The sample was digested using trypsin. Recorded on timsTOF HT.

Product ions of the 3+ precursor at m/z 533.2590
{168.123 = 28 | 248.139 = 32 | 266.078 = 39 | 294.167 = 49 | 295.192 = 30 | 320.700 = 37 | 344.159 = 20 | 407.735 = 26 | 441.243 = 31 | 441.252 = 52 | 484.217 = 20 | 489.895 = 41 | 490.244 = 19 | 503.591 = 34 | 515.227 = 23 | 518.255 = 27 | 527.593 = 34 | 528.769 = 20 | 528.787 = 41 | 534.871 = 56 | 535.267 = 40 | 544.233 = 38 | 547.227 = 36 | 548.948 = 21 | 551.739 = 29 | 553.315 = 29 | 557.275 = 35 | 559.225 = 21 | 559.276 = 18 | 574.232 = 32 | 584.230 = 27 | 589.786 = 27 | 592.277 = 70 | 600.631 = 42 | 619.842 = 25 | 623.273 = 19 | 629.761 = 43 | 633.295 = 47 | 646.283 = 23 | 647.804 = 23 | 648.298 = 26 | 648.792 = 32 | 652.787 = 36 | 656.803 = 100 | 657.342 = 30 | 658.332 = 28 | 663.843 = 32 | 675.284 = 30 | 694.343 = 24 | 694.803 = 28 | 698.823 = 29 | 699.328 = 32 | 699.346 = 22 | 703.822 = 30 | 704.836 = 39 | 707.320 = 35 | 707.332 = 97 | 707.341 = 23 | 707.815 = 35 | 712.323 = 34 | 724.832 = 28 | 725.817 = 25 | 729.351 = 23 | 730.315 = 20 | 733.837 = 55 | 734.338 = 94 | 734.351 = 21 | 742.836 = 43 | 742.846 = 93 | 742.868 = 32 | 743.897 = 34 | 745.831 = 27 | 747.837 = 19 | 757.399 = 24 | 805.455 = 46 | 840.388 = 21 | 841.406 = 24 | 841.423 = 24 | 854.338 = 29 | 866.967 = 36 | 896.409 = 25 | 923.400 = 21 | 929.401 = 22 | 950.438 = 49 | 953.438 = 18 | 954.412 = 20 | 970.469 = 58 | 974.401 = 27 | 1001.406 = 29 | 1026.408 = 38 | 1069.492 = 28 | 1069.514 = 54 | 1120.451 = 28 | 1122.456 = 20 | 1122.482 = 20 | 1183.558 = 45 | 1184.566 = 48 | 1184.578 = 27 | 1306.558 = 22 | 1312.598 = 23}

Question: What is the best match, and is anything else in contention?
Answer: IATENTQFHDFFK (99%)

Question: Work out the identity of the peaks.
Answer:
- 441.25: y3
- 1069.51: y8
- 1183.56: y9
- 592.28: y9(2+)
- 1312.60: y10
- 656.80: y10(2+)
- 707.32: y11(2+)
- 742.85: y12(2+)
- 647.80: y10-H2O(2+)
- 733.84: y12-H2O(2+)
- 734.34: y12-NH3(2+)
- 344.16: internal-NTQ
- 547.23: internal-FHDF
- 707.82: y11(2+) 13C
- 1184.57: y9 13C

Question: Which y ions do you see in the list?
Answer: y3, y8, y9, y10, y11 and y12.

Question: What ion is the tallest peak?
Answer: Identity of m/z 656.803: y10(2+) - the last 10 residues (ENTQFHDFFK), charge 2+.

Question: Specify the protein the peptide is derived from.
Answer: GTP-binding protein (NEF87_000729, A0ABY6HPQ2), residues 42 to 54.